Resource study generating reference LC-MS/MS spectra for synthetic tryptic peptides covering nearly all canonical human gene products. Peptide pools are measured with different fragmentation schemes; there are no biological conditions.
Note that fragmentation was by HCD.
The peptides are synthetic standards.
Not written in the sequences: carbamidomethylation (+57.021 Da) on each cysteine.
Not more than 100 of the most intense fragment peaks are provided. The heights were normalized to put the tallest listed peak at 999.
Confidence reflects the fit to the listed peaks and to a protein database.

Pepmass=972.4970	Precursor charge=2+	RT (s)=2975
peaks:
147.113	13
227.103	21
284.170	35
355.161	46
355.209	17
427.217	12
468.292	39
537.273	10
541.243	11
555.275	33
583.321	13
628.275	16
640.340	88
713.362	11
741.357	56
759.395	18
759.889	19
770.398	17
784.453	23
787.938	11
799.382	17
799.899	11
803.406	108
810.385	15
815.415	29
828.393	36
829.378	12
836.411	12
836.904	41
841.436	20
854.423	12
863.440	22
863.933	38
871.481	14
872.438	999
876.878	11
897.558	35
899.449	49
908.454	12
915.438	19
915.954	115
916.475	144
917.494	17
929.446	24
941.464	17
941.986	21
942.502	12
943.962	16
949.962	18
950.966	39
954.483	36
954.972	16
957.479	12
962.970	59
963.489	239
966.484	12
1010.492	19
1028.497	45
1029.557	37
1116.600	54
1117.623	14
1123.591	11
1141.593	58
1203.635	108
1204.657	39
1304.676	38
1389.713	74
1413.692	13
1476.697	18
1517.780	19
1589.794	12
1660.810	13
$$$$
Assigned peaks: y1 +K (147.113), y2 +H (284.170), y3 +A (355.209), y4 +L (468.292), y5 +D (583.321), y6 +G (640.340), y7 +Y (803.406), y8 +L (916.475), y9 +L (1029.557), y10 +S (1116.600), y11 +S (1203.635), y12 +W (1389.713), y13 +Q (1517.780), y13²⁺ (759.395), y15²⁺ +PE (872.438), y16²⁺ +S (915.954), b4 (427.217), b5 +Q (555.275), b6 +W (741.357), b7 +S (828.393), b8 +S (915.438), b9 +L (1028.497), b10 +L (1141.593), b11 +Y (1304.676), b13 +GD (1476.697), b14 +L (1589.794), b15 +A (1660.810), b16²⁺ +H (899.449), y14-NH3²⁺ (815.415), y15-H2O²⁺ (863.440), y15-NH3²⁺ (863.933), b5-H2O (537.273), b7-H2O (810.385), b9-H2O (1010.492), b10-H2O (1123.591), a6 (713.362), p-H2O²⁺ (963.489), internal PE (227.103), internal PEQ (355.161), internal PEQW (541.243), internal PEQWS (628.275)
Proposed sequence: ISPEQWSSLLYGDLAHK (very high)
PTMs: none | Formula: C89H134N22O27 | Calculated monoisotopic mass: 1942.9789 Da | Explained intensity: 81% | Measured neutral mass: 1942.979 Da | Residues whose order the peaks leave open: P3-E4